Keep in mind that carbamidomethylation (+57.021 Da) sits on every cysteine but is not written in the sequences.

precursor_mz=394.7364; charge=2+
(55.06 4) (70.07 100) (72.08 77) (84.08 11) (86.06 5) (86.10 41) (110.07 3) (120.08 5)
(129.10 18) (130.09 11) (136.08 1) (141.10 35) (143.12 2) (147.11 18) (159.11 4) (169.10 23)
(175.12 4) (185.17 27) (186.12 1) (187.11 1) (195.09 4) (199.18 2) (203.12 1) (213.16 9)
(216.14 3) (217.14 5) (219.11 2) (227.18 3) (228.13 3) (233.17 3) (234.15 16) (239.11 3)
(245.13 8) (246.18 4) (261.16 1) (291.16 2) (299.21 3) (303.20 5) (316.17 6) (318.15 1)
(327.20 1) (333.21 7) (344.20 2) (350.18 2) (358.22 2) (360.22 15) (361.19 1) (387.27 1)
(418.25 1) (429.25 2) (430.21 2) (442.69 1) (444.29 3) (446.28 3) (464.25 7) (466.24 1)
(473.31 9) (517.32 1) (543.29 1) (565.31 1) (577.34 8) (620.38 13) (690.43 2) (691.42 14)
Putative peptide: PAFLGGVK
Reliability: 90%
Not ruled out: AFPNLVK (5%)
Chemical formula: C38H61N9O9 | Calculated monoisotopic mass: 787.4592 Da | Explained intensity: 72% | Bonds covered: 7 of 7 | Neutral mass: 787.458 Da
Fragment matches (best match): 70.07: imm. P | 72.08: imm. V | 86.10: imm. L/I | 141.10: a2 | 169.10: b2 | 129.10: y1-H2O | 147.11: y1 | 360.22: y4 | 691.42: y7 | 620.38: y6 | 84.08: imm. K-NH3 | 130.09: y1-NH3 | 473.31: y5 | 316.17: b3 | 120.08: imm. F | 303.20: y3 | 246.18: y2 | 233.17: internal FL-CO | 228.13: internal LGG | 219.11: internal AF | 429.25: b4 | 543.29: b6 | 327.20: internal LGGV | 261.16: internal FL
Apparently also in the isolation window: VLIMVSK (2+, m/z 395.25): 213.16: b2 | 234.15: y2 | 333.21: y3 | 464.25: y4 | 577.34: y5 | 690.43: y6

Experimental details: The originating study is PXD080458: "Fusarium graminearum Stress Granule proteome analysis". Sample origin: Fusarium graminearum. Experimental condition: extract: stress granule-enriched fraction. Protease: trypsin. The instrument was Q Exactive.